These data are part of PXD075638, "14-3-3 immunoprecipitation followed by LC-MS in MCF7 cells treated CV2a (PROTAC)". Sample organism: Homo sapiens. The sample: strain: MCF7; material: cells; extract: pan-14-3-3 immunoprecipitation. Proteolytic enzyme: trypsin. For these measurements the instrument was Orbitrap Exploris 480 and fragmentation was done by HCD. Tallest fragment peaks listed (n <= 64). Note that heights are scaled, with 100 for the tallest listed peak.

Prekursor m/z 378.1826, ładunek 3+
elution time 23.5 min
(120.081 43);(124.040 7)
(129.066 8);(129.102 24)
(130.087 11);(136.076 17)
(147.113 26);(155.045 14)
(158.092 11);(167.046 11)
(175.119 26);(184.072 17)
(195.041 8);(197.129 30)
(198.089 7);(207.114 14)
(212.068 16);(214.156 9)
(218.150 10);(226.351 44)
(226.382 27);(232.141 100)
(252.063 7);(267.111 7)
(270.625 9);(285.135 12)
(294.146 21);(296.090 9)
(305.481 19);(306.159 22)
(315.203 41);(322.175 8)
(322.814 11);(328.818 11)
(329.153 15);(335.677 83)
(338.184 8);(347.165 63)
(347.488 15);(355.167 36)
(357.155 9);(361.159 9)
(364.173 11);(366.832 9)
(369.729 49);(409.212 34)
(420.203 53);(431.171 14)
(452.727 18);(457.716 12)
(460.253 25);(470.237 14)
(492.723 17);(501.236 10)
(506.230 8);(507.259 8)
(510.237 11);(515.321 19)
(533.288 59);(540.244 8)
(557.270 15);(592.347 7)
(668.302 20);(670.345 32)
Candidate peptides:
* NNSFHINMR, confident, 99%
Modified residues: none
Monoisotopic mass: 1131.5244 Da
Explained intensity: 30%
Bond coverage: 7 of 8
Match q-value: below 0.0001
Protein: Intermembrane lipid transfer protein VPS13D (VPS13D, Q5THJ4)
Protein's organism: Homo sapiens
Fragment matches: {"y1": 175.119, "y2": 306.159, "y3": 420.203, "y4": 533.288, "y5": 670.345, "y5++": 335.677, "y6++": 409.212, "y7++": 452.727, "y1-NH3": 158.092, "y8-NH3++": 501.236, "b2-NH3": 212.068, "imm F": 120.081}